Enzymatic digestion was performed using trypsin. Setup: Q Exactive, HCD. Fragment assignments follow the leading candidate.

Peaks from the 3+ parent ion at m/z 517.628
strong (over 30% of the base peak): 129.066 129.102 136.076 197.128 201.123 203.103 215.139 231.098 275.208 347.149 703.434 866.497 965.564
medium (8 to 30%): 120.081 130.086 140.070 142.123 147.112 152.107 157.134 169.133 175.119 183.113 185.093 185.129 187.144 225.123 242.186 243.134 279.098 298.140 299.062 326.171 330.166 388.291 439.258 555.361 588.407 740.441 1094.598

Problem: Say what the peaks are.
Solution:
y1 +K 147.112
y2 +K 275.208
y3 +I 388.291
y5 +SL 588.407
y6 +D 703.434
y7 +Y 866.497
y8 +V 965.564
y9 +E 1094.598
b2 +EI 243.134
y1-H2O 129.102
y1-NH3 130.086
b2-H2O 225.123
b4-H2O 439.258
a2 215.139
int. SL-H2O 183.113
int. SL 201.123
int. TE-CO 203.103
int. TE 231.098
int. IK 242.186
int. YD 279.098
int. TEV 330.166
Imm-Y 136.076

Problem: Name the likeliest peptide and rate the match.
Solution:
1. EILTEVYDSLIKK - near certain